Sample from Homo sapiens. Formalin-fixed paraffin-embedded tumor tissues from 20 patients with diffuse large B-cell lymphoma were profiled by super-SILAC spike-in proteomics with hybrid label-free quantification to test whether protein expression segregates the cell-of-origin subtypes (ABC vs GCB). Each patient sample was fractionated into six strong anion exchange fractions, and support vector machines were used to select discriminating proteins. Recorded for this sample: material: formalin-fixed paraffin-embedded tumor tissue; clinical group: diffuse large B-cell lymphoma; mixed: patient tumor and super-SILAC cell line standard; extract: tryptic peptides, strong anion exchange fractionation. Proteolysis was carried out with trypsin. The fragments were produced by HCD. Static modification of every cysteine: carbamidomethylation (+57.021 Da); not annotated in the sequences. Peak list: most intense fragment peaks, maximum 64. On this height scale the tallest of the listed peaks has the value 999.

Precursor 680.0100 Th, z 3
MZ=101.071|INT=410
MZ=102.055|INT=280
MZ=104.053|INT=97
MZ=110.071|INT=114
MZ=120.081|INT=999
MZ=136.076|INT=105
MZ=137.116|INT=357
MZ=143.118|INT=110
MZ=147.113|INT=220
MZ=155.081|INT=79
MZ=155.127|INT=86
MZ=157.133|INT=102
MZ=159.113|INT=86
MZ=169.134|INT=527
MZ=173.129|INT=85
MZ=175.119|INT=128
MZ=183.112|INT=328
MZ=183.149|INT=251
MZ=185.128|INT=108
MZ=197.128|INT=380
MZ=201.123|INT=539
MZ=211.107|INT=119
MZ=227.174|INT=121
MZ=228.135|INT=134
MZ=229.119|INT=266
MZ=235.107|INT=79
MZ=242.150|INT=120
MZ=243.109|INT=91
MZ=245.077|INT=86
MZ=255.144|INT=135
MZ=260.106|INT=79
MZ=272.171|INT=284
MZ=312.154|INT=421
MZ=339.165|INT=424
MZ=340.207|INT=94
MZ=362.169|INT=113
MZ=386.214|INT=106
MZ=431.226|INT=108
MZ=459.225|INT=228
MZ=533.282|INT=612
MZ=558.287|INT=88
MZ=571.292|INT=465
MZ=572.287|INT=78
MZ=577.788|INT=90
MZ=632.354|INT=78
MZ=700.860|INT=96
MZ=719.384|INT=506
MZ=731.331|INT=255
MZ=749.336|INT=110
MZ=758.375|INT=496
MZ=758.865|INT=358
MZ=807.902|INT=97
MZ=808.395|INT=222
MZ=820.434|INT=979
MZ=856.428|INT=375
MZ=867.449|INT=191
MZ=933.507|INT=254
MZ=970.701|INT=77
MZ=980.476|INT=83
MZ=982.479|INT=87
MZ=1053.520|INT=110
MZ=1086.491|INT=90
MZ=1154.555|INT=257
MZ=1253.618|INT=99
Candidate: EVQMNFLNQLTSVFNPR at M+1 (tentative) / EVQMNFLN(deam)QLTSVFNPR (speculative) / EVQMNFLNQ(deam)LTSVFNPR (speculative)
Protein's organism: Homo sapiens
Matched peaks under the best match:
120.08	Imm-F
820.43	y7
533.28	y4
201.12	a2
719.38	y6
339.17	b3-18
101.07	Imm-Q
272.17	y2
102.06	a1
229.12	b2
731.33	b6-18
933.51	y8
255.14	y2-17
228.14	int VQ
175.12	y1
242.15	int QL
211.11	b2-18
749.34	b6
386.21	y3
104.05	Imm-M
243.11	int NQ
1086.49	b9-18
260.11	int QM
632.35	y5